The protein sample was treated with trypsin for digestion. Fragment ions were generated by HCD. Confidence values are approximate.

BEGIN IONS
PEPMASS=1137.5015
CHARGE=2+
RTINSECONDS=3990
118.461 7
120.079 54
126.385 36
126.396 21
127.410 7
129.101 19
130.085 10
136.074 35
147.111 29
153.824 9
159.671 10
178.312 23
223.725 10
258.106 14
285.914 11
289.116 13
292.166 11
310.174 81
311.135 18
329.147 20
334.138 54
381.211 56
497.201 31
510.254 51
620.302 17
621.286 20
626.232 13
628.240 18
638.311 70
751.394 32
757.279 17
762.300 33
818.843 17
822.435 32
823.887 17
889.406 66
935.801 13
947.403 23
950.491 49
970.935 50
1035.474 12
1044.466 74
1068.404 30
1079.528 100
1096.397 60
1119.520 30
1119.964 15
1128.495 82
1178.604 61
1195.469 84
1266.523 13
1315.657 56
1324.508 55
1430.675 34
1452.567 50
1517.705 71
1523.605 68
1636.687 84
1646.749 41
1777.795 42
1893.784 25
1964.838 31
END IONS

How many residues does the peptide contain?
It has 19 residues.

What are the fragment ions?
| m/z | ion |
|---|---|
| 147.111 | y1 |
| 310.174 | y2 |
| 381.211 | y3 |
| 510.254 | y4 |
| 638.311 | y5 |
| 751.394 | y6 |
| 822.435 | y7 |
| 950.491 | y8 |
| 1079.528 | y9 |
| 1178.604 | y10 |
| 1315.657 | y11 |
| 1430.675 | y12 |
| 1517.705 | y13 |
| 1646.749 | y14 |
| 823.887 | y14 2+ |
| 1777.795 | y15 |
| 889.406 | y15 2+ |
| 970.935 | y16 2+ |
| 1044.466 | y17 2+ |
| 334.138 | b3 |
| 497.201 | b4 |
| 628.240 | b5 |
| 757.279 | b6 |
| 1096.397 | b9 |
| 1195.469 | b10 |
| 1324.508 | b11 |
| 1452.567 | b12 |
| 1523.605 | b13 |
| 762.300 | b13 2+ |
| 1636.687 | b14 |
| 818.843 | b14 2+ |
| 1893.784 | b16 |
| 947.403 | b16 2+ |
| 1964.838 | b17 |
| 129.101 | y1-H2O |
| 130.085 | y1-NH3 |
| 292.166 | y2-H2O |
| 620.302 | y5-H2O |
| 621.286 | y5-NH3 |
| 1035.474 | y17-H2O 2+ |
| 1068.404 | a9 |
| 1128.495 | precursor-H2O 2+ |
| 258.106 | int(EQ) |
| 311.135 | int(FY) |
| 120.079 | imm. F |
| 136.074 | imm. Y |

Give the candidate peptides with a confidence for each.
GEFYMESDHVEQAIQEAYK
How sure: high, 99%